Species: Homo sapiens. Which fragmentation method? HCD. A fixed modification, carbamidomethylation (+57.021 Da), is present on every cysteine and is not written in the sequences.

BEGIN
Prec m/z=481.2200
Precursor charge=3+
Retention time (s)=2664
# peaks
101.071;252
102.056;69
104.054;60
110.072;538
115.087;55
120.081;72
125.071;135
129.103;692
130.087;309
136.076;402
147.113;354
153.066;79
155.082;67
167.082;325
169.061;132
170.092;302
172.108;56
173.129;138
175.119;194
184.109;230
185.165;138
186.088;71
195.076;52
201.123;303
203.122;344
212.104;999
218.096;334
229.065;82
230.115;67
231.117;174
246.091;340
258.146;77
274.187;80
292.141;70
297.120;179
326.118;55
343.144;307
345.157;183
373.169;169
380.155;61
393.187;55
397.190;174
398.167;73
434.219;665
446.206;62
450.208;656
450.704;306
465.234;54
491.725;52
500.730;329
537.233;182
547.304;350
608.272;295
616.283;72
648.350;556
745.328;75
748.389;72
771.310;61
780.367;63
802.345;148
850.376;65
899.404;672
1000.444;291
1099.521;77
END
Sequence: PNMVTPGHACTQ[+0.9840]K
P(correct): 0.90
Competing matches: n/a
Modifications: deamidation on Q12
Elemental formula: C59H96N18O20S2
Theoretical neutral mass: 1440.6490 Da
Cleavages seen: 9 of 12
Observed mass: 1440.638 Da
Assignments: 147.113 y1 +K, 537.233 y4 +CTQ[+0.9840], 608.272 y5 +A, 745.328 y6 +H, 373.169 y6^2, 802.345 y7 +G, 899.404 y8 +P, 450.208 y8^2, 1000.444 y9 +T, 500.730 y9^2, 1099.521 y10 +V, 212.104 b2 +PN, 343.144 b3 +M, 129.103 y1-H2O, 130.087 y1-NH3, 258.146 y2-H2O, 491.725 y9-H2O^2, 195.076 b2-NH3, 326.118 b3-NH3, 184.109 a2, 155.082 int. PG, 173.129 int. VT-CO, 201.123 int. VT, 203.122 int. MV-CO, 218.096 int. NM-CO, 231.117 int. MV, 246.091 int. NM, 292.141 int. PGH, 345.157 int. NMV, 393.187 int. TPGH, 446.206 int. NMVT, 104.054 imm. M, 110.072 imm. H